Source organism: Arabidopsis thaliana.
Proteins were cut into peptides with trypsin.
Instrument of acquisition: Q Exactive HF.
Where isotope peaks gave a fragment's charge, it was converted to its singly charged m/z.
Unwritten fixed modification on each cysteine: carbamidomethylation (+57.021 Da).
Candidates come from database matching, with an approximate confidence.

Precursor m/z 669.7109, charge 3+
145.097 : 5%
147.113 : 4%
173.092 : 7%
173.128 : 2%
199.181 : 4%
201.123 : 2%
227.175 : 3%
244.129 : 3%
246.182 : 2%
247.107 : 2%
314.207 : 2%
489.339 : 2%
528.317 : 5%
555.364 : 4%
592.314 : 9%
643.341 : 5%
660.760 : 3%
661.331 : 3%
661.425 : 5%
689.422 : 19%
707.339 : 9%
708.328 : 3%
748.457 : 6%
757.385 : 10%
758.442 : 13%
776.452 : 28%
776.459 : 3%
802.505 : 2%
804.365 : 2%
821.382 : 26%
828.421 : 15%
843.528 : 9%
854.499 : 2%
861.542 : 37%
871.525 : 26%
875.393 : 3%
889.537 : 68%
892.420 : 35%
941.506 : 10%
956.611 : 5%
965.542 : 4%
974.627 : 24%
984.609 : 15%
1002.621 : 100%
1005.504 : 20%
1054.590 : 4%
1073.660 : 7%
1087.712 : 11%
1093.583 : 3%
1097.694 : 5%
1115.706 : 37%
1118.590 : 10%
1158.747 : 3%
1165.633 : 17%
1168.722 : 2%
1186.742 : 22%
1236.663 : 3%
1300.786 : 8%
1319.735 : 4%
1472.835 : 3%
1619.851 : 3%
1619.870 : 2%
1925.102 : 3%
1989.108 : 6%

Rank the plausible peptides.
GKRPIHSILIANN[Deamidated]GM[Oxidation]AAVK (very strong, 99%)

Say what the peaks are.
147.113 (y1); 246.182 (y2); 592.314 (y6); 707.339 (y7); 821.382 (y8); 892.420 (y9); 1005.504 (y10); 1118.590 (y11); 689.422 (b6); 776.452 (b7); 889.537 (b8); 1002.621 (b9); 1115.706 (b10); 1186.742 (b11); 1300.786 (b12); 1472.835 (b14); 1619.870 (b15); 528.317 (y6-CH4SO); 643.341 (y7-CH4SO); 757.385 (y8-CH4SO); 828.421 (y9-CH4SO); 875.393 (y9-NH3); 941.506 (y10-CH4SO); 1054.590 (y11-CH4SO); 758.442 (b7-H2O); 871.525 (b8-H2O); 984.609 (b9-H2O); 1097.694 (b10-H2O); 1168.722 (b11-H2O); 661.425 (a6); 748.457 (a7); 861.542 (a8); 974.627 (a9); 1087.712 (a10); 1158.747 (a11); 173.128 (int. SI-CO); 199.181 (int. IL-CO); 201.123 (int. SI); 227.175 (int. IL); 314.207 (int. SIL)

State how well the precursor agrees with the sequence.
By calculation the m/z is 669.7104, which means an error of +0.7 ppm.

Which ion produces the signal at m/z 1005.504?
Peak at m/z 1005.504, assigned y10: the last 10 residues (IANNGMAAVK), charge 1+.

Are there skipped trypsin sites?
The chain stayed uncut after K2, which makes 1.